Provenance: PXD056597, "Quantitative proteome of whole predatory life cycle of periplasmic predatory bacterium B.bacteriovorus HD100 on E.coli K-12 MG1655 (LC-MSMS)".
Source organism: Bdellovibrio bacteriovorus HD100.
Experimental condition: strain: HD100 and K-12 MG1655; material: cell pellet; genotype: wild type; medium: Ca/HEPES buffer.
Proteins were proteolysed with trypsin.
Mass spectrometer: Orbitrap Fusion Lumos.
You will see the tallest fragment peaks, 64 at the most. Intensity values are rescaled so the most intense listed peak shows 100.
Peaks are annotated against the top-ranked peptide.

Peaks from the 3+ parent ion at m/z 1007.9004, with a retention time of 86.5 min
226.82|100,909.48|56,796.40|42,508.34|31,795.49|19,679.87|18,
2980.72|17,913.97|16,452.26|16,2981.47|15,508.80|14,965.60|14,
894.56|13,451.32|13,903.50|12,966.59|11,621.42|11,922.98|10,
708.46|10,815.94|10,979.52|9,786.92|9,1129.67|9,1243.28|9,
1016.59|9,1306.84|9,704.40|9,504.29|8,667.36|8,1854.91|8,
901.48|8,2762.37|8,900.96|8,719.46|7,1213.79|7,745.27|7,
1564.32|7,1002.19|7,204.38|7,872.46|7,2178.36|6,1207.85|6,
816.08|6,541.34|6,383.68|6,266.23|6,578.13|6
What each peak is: 451.32 (y1 +K(tmtpro)); 508.34 (y2 +G); 621.42 (y3 +L); 708.46 (y4 +S); 795.49 (y5 +S); 894.56 (y6 +V); 965.60 (y7 +A); 541.34 (b2 +(tmtpro)-HV); 704.40 (b3 +Y); 903.50 (b5 +AQ); 452.26 (b5++); 1016.59 (b6 +I); 508.80 (b6++); 1129.67 (b7 +I); 679.87 (b9++ +ND); 786.92 (b11++ +VD); 872.46 (b13++ +GN); 922.98 (b14++ +T); 979.52 (b15++ +L); 913.97 (b14-H2O++)
Putative IDs: {"(tmtpro)-HVYAQIINDVDGNTLVAVSSLGK(tmtpro)": "very strong"}
PTMs: a TMTpro tag on the N-terminus and a TMTpro tag on K23 | Elemental formula: C122[13C]14H223N31[15N]4O41 | Intensity explained: 39% | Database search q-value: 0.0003 | Taxon: Bdellovibrio bacteriovorus | Order not shown by the fragments: H1-V2, A4-Q5, N8-D9, V10-D11, G12-N13